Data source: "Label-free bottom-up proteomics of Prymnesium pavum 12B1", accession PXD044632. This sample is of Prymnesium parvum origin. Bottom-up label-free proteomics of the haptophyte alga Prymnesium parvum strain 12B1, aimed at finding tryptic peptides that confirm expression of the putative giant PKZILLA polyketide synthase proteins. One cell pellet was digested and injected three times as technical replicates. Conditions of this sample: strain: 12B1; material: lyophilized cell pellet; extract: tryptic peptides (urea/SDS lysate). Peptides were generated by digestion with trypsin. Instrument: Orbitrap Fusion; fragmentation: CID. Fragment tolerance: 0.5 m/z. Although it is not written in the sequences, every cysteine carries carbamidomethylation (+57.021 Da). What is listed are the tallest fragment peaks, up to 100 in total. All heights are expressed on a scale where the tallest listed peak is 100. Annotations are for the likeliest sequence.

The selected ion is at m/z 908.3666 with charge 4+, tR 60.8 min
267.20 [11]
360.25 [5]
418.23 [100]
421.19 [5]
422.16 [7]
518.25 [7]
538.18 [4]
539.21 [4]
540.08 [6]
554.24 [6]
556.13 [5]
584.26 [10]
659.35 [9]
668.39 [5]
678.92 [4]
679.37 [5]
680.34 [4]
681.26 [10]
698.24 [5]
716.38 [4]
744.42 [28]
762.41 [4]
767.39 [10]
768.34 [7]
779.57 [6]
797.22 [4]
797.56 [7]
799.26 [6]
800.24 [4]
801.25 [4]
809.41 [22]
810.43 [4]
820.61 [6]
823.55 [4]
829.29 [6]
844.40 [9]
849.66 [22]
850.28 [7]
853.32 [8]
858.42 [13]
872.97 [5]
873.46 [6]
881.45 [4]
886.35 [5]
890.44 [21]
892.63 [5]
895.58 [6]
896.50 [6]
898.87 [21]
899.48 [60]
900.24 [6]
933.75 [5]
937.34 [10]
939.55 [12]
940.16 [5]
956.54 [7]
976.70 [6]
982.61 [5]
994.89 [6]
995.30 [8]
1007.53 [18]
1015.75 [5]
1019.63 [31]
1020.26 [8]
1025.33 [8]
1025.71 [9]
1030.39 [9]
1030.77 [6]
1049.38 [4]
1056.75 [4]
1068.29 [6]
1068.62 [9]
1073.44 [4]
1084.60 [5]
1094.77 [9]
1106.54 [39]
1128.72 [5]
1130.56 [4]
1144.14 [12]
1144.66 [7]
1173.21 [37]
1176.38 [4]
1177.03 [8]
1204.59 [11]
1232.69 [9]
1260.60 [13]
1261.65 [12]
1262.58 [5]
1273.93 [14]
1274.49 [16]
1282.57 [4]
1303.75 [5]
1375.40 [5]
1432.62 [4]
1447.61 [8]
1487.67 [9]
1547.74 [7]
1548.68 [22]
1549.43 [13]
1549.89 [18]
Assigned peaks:
| m/z | ion |
|---|---|
| 422.16 | y_3 +CDK |
| 681.26 | y_5 +CV |
| 853.32 | y_7 +GD |
| 1274.49 | y_10 +CFN |
| 1375.40 | y_11 +T |
| 1432.62 | y_12 +G |
| 937.34 | y_16(2+) |
| 994.89 | y_17(2+) +D |
| 1030.39 | y_18(2+) +A |
| 1094.77 | y_19(2+) +E |
| 1273.93 | y_22(2+) +PTC |
| 849.66 | y_22(3+) |
| 1025.71 | y_27(3+) |
| 1068.62 | y_28(3+) +E |
| 1106.54 | y_29(3+) +N |
| 1144.14 | y_30(3+) +L |
| 1173.21 | y_31(3+) +S |
| 956.54 | b_9 |
| 1084.60 | b_10 +K |
| 1282.57 | b_12 +PT |
| 1128.72 | b_21(2+) |
| 1019.63 | y_27-H2O(3+) |
| 668.39 | b_6-NH3 |
Best match: ISLNEQEAAKPTCEADCSGHGTCFNGDCVCDK (confidence 99%)
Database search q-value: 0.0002; Observed mass: 3629.437 Da; Order not fixed by the main ion series: Q6-A9, P11-T12, C17-H20, C23-N25, G26-D27, C28-V29, C30-K32